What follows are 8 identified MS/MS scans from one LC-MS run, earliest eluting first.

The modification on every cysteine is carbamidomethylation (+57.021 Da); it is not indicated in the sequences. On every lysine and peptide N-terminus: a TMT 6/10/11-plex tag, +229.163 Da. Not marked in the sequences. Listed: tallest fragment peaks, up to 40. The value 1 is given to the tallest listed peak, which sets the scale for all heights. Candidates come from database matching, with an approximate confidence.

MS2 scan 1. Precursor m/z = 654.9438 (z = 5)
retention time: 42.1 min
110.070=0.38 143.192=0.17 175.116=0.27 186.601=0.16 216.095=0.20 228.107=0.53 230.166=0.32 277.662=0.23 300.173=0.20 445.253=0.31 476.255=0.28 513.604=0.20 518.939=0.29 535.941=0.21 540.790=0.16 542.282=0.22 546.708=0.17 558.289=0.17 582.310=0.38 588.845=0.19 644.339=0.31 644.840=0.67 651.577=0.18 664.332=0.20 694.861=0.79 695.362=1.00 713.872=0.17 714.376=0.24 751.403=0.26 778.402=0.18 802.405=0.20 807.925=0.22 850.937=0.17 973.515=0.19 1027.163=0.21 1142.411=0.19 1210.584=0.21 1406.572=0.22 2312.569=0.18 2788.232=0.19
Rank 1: SQHQTKEEQSQITSQVTGQIGWRR
Confidence in the match: fairly confident, 90%
Mass error: -13.6 ppm | Protein match: AP-2 complex subunit mu (Ap2m1, P84091)
Fragment matches:
110.070=0.38(Imm-H) 143.192=0.17(?) 175.116=0.27(y1) 186.601=0.16(?) 216.095=0.20(?) 228.107=0.53(?) 230.166=0.32(whole tag) 277.662=0.23(?) 300.173=0.20(?) 445.253=0.31(b2) 476.255=0.28(b8^3+) 513.604=0.20(?) 518.939=0.29(b9^3+) 535.941=0.21(?) 540.790=0.16(?) 542.282=0.22(?) 546.708=0.17(?) 558.289=0.17(?) 582.310=0.38(b3) 588.845=0.19(?) 644.339=0.31(y11^2+) 644.840=0.67(?) 651.577=0.18(?) 664.332=0.20(?) 694.861=0.79(y12^2+) 695.362=1.00(y12^2+ M+1) 713.872=0.17(b8^2+) 714.376=0.24(b8^2+ M+1) 751.403=0.26(y13^2+) 778.402=0.18(?) 802.405=0.20(?) 807.925=0.22(?) 850.937=0.17(?) 973.515=0.19(y8) 1027.163=0.21(?) 1142.411=0.19(?) 1210.584=0.21(?) 1406.572=0.22(?) 2312.569=0.18(?) 2788.232=0.19(?)

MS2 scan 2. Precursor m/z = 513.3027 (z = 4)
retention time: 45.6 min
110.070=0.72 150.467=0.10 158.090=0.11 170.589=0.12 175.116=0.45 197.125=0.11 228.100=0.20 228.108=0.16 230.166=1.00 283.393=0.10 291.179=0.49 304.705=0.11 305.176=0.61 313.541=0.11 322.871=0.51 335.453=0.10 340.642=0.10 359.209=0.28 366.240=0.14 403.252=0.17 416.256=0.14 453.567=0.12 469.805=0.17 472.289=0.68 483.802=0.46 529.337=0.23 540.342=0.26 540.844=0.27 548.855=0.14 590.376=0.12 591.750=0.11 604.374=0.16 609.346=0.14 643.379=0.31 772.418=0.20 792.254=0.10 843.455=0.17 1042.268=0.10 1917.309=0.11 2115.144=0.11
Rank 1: EIHKLQAENLQLR
Confidence in the match: confident, 99%
Mass error: -13.8 ppm | Protein match: ARF GTPase-activating protein GIT1 (Git1, Q68FF6)
Fragment matches:
110.070=0.72(Imm-H) 150.467=0.10(?) 158.090=0.11(y1-NH3) 170.589=0.12(?) 175.116=0.45(y1) 197.125=0.11(?) 228.100=0.20(?) 228.108=0.16(?) 230.166=1.00(whole tag) 283.393=0.10(?) 291.179=0.49(?) 304.705=0.11(?) 305.176=0.61(b3^2+) 313.541=0.11(?) 322.871=0.51(b4^3+) 335.453=0.10(?) 340.642=0.10(?) 359.209=0.28(b1) 366.240=0.14(?) 403.252=0.17(b6^3+) 416.256=0.14(y3) 453.567=0.12(?) 469.805=0.17(?) 472.289=0.68(b2) 483.802=0.46(b4^2+) 529.337=0.23(y4) 540.342=0.26(b5^2+) 540.844=0.27(b5^2+ M+1) 548.855=0.14(?) 590.376=0.12(?) 591.750=0.11(?) 604.374=0.16(b6^2+) 609.346=0.14(b3) 643.379=0.31(y5) 772.418=0.20(y6) 792.254=0.10(?) 843.455=0.17(y7) 1042.268=0.10(?) 1917.309=0.11(?) 2115.144=0.11(?)

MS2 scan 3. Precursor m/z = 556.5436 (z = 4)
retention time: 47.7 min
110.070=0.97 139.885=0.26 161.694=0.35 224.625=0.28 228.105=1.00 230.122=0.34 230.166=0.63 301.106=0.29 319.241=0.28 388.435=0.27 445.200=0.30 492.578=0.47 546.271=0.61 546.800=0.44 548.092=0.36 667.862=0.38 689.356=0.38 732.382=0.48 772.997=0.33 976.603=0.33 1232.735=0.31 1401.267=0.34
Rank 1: LAEQHRQIEETLSHFR
Confidence in the match: fairly confident, 90%
Mass error: -13.7 ppm | Protein match: Hexokinase-1 (Hk1, P17710)
Fragment matches:
110.070=0.97(Imm-H) 139.885=0.26(?) 161.694=0.35(?) 224.625=0.28(?) 228.105=1.00(?) 230.122=0.34(y3^2+) 230.166=0.63(whole tag) 301.106=0.29(?) 319.241=0.28(?) 388.435=0.27(?) 445.200=0.30(?) 492.578=0.47(?) 546.271=0.61(y4) 546.800=0.44(b7^2+) 548.092=0.36(?) 667.862=0.38(b9^2+) 689.356=0.38(?) 732.382=0.48(b10^2+) 772.997=0.33(?) 976.603=0.33(?) 1232.735=0.31(?) 1401.267=0.34(?)

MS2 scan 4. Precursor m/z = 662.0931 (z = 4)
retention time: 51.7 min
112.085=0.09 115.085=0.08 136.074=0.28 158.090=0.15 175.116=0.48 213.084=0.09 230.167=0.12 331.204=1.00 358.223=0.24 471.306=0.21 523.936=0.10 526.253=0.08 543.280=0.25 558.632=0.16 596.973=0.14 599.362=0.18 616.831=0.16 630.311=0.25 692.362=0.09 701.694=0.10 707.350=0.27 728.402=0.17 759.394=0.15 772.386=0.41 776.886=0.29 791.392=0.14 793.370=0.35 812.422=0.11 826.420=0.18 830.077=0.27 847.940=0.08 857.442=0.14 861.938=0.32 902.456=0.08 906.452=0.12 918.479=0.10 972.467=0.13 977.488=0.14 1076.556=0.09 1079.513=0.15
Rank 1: QLQEEDRGIDRVAIYSPDGVR
Confidence in the match: confident, 99%
Mass error: -12.8 ppm | Protein match: Calcium uniporter protein, mitochondrial (Mcu, Q3UMR5)
Fragment matches:
112.085=0.09(Imm-R-NH3) 115.085=0.08(?) 136.074=0.28(Imm-Y) 158.090=0.15(y1-NH3) 175.116=0.48(y1) 213.084=0.09(int(PD)) 230.167=0.12(whole tag) 331.204=1.00(y3) 358.223=0.24(b1) 471.306=0.21(b2) 523.936=0.10(b11^3+) 526.253=0.08(y5-NH3) 543.280=0.25(y5) 558.632=0.16(y15^3+) 596.973=0.14(y16^3+) 599.362=0.18(b3) 616.831=0.16(y11^2+) 630.311=0.25(y6) 692.362=0.09(?) 701.694=0.10(b16^3+) 707.350=0.27(b10^2+) 728.402=0.17(b4) 759.394=0.15(y14^2+) 772.386=0.41(b18^3+) 776.886=0.29(b11-NH3^2+) 791.392=0.14(b19^3+) 793.370=0.35(y7) 812.422=0.11(?) 826.420=0.18(b12-NH3^2+) 830.077=0.27(?) 847.940=0.08(?) 857.442=0.14(b5) 861.938=0.32(b13-NH3^2+) 902.456=0.08(?) 906.452=0.12(y8) 918.479=0.10(b14-NH3^2+) 972.467=0.13(b6) 977.488=0.14(y9) 1076.556=0.09(y10) 1079.513=0.15(y19-NH3^2+)

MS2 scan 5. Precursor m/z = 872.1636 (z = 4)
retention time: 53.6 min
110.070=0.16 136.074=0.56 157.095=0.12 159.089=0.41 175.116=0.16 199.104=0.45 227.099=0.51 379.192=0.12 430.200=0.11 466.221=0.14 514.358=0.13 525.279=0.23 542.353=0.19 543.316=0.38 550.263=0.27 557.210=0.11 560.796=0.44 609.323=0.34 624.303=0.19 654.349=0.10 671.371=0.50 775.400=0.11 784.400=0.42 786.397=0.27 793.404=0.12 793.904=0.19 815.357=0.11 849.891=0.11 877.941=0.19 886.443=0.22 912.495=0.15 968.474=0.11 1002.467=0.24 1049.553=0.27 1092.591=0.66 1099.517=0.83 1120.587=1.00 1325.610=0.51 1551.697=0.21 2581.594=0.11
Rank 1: RGVPGSEHAPPPSSWYPEPEPSEDQPSALR
Confidence in the match: fairly confident, 90%
Mass error: -17.1 ppm | Protein match: BLOC-1-related complex subunit 6 (Borcs6, Q9D6W8)
Fragment matches:
110.070=0.16(Imm-H) 136.074=0.56(Imm-Y) 157.095=0.12(int(GV)) 159.089=0.41(Imm-W) 175.116=0.16(y1) 199.104=0.45(int(PE-CO)) 227.099=0.51(int(PE)) 379.192=0.12(int(PPPS)) 430.200=0.11(?) 466.221=0.14(int(PPPSS)) 514.358=0.13(a3) 525.279=0.23(b8^2+) 542.353=0.19(b3) 543.316=0.38(y5) 550.263=0.27(y10^2+) 557.210=0.11(int(PSEDQ)) 560.796=0.44(b9^2+) 609.323=0.34(b10^2+) 624.303=0.19(?) 654.349=0.10(y6-NH3) 671.371=0.50(y6) 775.400=0.11(?) 784.400=0.42(b14-H2O^2+) 786.397=0.27(y7) 793.404=0.12(b14^2+) 793.904=0.19(b14^2+ M+1) 815.357=0.11(?) 849.891=0.11(?) 877.941=0.19(?) 886.443=0.22(b15^2+) 912.495=0.15(b7) 968.474=0.11(?) 1002.467=0.24(y9) 1049.553=0.27(b8) 1092.591=0.66(a9) 1099.517=0.83(y10) 1120.587=1.00(b9) 1325.610=0.51(y12) 1551.697=0.21(y14) 2581.594=0.11(?)

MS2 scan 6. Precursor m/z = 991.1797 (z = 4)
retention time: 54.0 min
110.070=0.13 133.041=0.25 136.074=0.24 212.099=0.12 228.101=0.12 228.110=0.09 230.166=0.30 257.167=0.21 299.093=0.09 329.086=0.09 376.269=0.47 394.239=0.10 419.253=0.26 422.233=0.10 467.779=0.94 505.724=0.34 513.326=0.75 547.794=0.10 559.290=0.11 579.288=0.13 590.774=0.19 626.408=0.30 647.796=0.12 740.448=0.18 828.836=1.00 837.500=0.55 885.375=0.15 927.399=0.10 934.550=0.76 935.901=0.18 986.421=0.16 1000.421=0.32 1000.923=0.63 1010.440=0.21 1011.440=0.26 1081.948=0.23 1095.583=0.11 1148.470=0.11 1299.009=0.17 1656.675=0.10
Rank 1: GYECRDAVNSCDITEYCTGDSGQCPPNLHK
Confidence in the match: fairly confident, 90%
Mass error: -16.2 ppm | Protein match: Disintegrin and metalloproteinase domain-containing protein 23 (Adam23, Q9R1V7)
Fragment matches:
110.070=0.13(Imm-H) 133.041=0.25(Imm-C(cam)) 136.074=0.24(Imm-Y) 212.099=0.12(int(PN)) 228.101=0.12(?) 228.110=0.09(?) 230.166=0.30(whole tag) 257.167=0.21(y2^2+) 299.093=0.09(?) 329.086=0.09(?) 376.269=0.47(y1) 394.239=0.10(?) 419.253=0.26(y5^2+) 422.233=0.10(int(PPNL)) 467.779=0.94(y6^2+) 505.724=0.34(b6^2+) 513.326=0.75(y2) 547.794=0.10(y7^2+) 559.290=0.11(int(PPNLH)) 579.288=0.13(b3) 590.774=0.19(b8^2+) 626.408=0.30(y3) 647.796=0.12(b9^2+) 740.448=0.18(y4) 828.836=1.00(b12^2+) 837.500=0.55(y5) 885.375=0.15(b13^2+) 927.399=0.10(?) 934.550=0.76(y6) 935.901=0.18(b14^2+) 986.421=0.16(?) 1000.421=0.32(b15^2+) 1000.923=0.63(b15^2+ M+1) 1010.440=0.21(b6) 1011.440=0.26(b6 M+1) 1081.948=0.23(b16^2+) 1095.583=0.11(?) 1148.470=0.11(?) 1299.009=0.17(?) 1656.675=0.10(b12)

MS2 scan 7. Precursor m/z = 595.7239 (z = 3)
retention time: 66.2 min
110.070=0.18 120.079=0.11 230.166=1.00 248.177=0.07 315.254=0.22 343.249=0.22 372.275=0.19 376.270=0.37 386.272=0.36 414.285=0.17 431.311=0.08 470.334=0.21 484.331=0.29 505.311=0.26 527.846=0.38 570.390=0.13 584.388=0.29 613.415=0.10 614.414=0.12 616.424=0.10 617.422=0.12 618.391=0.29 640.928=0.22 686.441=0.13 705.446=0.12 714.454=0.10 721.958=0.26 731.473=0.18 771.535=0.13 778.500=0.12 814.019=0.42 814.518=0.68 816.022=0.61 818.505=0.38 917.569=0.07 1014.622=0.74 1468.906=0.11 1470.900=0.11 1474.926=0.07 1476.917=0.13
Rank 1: IAKPVSLLEK
Confidence in the match: confident, 99%
Mass error: -13.7 ppm | Protein match: Myc box-dependent-interacting protein 1 (Bin1, O08539)
Fragment matches:
110.070=0.18(?) 120.079=0.11(?) 230.166=1.00(whole tag) 248.177=0.07(?) 315.254=0.22(a1) 343.249=0.22(b1) 372.275=0.19(?) 376.270=0.37(y1) 386.272=0.36(b3^2+) 414.285=0.17(b2) 431.311=0.08(?) 470.334=0.21(?) 484.331=0.29(b5^2+) 505.311=0.26(y2) 527.846=0.38(b6^2+) 570.390=0.13(?) 584.388=0.29(b7^2+) 613.415=0.10(?) 614.414=0.12(?) 616.424=0.10(?) 617.422=0.12(?) 618.391=0.29(y3) 640.928=0.22(b8^2+) 686.441=0.13(y8^2+) 705.446=0.12(b9^2+) 714.454=0.10(y4-NH3) 721.958=0.26(y9^2+) 731.473=0.18(y4) 771.535=0.13(b3) 778.500=0.12(?) 814.019=0.42(?) 814.518=0.68(?) 816.022=0.61(?) 818.505=0.38(y5) 917.569=0.07(y6) 1014.622=0.74(y7) 1468.906=0.11(?) 1470.900=0.11(?) 1474.926=0.07(?) 1476.917=0.13(?)

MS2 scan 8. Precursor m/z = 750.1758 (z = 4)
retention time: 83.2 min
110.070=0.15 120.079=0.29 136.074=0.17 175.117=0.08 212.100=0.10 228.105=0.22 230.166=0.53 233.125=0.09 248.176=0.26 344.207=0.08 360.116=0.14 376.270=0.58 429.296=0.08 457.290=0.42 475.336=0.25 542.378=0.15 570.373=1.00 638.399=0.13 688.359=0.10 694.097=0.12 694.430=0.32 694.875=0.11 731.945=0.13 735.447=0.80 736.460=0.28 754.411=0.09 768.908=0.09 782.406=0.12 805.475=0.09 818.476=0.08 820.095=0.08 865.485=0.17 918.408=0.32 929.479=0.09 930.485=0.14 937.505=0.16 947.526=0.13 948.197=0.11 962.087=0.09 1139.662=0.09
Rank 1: TIEDDDLKFPLIYGEGKK
Confidence in the match: fairly confident, 90%
Mass error: -16.8 ppm | Protein match: Protein phosphatase 1H (Ppm1h, Q3UYC0)
Fragment matches:
110.070=0.15(?) 120.079=0.29(Imm-F) 136.074=0.17(Imm-Y) 175.117=0.08(?) 212.100=0.10(?) 228.105=0.22(?) 230.166=0.53(whole tag) 233.125=0.09(?) 248.176=0.26(?) 344.207=0.08(?) 360.116=0.14(?) 376.270=0.58(y1) 429.296=0.08(?) 457.290=0.42(?) 475.336=0.25(?) 542.378=0.15(?) 570.373=1.00(?) 638.399=0.13(?) 688.359=0.10(b4) 694.097=0.12(y12^3+) 694.430=0.32(?) 694.875=0.11(b8^2+) 731.945=0.13(y9^2+) 735.447=0.80(?) 736.460=0.28(?) 754.411=0.09(?) 768.908=0.09(?) 782.406=0.12(?) 805.475=0.09(y10^2+) 818.476=0.08(?) 820.095=0.08(?) 865.485=0.17(?) 918.408=0.32(b6) 929.479=0.09(?) 930.485=0.14(?) 937.505=0.16(?) 947.526=0.13(?) 948.197=0.11(?) 962.087=0.09(?) 1139.662=0.09(y6)
Probably co-isolated: NLIPM[+15.9949]DPNGLSDPYVK (3+, m/z 749.73): b2 457.290, y2 475.336, b3 570.373, y3 638.399, y4 735.447, b6 929.479, y6 937.505

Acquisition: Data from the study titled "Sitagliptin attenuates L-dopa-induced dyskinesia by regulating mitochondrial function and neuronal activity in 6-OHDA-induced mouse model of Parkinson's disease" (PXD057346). Sample source (organism): Mus musculus. Recorded for this sample: run type: fraction series; material: striatum; mixed conditions: vehicle + L-dopa and sitagliptin + L-dopa; fraction: fraction 07. The protease used was trypsin. Tandem mass spectra were obtained on Orbitrap Exploris 240 by means of HCD fragmentation.